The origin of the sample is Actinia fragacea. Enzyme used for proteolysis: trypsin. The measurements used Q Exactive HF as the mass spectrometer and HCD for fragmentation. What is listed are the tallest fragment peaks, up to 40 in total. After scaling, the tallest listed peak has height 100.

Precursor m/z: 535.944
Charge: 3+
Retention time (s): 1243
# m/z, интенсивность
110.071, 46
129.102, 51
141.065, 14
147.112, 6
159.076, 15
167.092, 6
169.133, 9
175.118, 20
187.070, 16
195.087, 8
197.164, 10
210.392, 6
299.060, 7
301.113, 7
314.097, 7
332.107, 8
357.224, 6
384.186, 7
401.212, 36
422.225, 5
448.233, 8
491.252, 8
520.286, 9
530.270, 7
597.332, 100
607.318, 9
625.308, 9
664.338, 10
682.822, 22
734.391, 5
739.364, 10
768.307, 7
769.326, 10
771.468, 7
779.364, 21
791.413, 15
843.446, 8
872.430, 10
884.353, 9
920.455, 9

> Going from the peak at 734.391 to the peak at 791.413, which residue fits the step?
A difference of 57.022 is observed; it matches glycine (G), residue mass 57.021.

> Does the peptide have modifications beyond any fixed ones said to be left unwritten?
No modifications to list.

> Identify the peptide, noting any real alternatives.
{"KIDSELEGHPVPER": 0.99}

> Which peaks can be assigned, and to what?
imm(H) 110.071
internal EG-CO 159.076
internal GH-CO 167.092
y1 175.118
internal EG 187.070
internal GH 195.087
internal DSE-H2O 314.097
internal DSE 332.107
y3-NH3 384.186
y3 401.212
precursor-NH3+++ 530.270
y5 597.332
y11++ 625.308
y12++ 682.822
y6 734.391
y13++ 739.364
y7 791.413
b8 872.430
y8 920.455

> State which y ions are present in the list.
y1, y3, y5, y6, y7, y8, y11, y12 and y13.

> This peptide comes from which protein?
transketolase (LOC116305455, A0A6P8IW28, Actinia tenebrosa), residues 102 to 115.

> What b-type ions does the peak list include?
b8.